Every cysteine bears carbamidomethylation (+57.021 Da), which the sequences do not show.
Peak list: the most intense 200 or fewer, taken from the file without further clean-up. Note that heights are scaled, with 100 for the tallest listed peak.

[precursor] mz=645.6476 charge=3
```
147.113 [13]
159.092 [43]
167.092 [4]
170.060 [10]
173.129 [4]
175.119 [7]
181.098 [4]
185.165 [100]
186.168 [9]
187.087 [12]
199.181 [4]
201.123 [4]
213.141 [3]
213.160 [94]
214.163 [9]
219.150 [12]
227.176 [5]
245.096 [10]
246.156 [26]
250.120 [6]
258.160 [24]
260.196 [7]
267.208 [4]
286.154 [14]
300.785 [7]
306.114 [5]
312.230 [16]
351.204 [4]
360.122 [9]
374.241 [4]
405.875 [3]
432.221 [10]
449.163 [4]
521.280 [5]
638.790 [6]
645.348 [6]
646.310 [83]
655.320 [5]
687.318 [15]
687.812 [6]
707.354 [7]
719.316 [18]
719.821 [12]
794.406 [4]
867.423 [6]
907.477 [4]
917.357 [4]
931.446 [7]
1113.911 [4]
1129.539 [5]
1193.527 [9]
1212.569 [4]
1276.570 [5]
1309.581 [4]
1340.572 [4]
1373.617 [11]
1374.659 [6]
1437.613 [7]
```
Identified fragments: 147.113 -> y1, 159.092 -> immonium W, 185.165 -> a2, 186.168 -> a2+i, 213.160 -> b2, 214.163 -> b2+i, 245.096 -> internal PM(ox), 258.160 -> internal VW-28, 260.196 -> y2, 286.154 -> internal VW, 312.230 -> b3, 360.122 -> internal PM(ox)D, 374.241 -> y3, 521.280 -> y4, 687.318 -> y11-64^2, 707.354 -> y5, 719.316 -> y11^2, 719.821 -> y11^2+i, 931.446 -> y7, 1129.539 -> y9-64, 1193.527 -> y9, 1276.570 -> y10-64, 1340.572 -> y10, 1437.613 -> y11
Best match: VLVWPM(ox)DFSHWM(ox)NIK - 0.99
Mods: oxidation on M6 and oxidation on M12
Chemical formula: C91H131N21O22S2
Monoisotopic mass: 1933.9219 Da
Matched intensity: 61%
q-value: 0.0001
Precursor neutral mass: 1933.921 Da
Order not fixed by the main ion series: V1-L2, D7-F8, S9-H10

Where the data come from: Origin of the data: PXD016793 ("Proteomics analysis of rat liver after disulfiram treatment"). Organism(s): Rattus norvegicus. Experimental condition: strain: Sprague-Dawley; material: liver; treatment: disulfiram; dose: 100 mg/kg body weight; medium: standard diet; time: 12 weeks. Protease: trypsin. Precursors were fragmented using HCD; instrument: Q Exactive.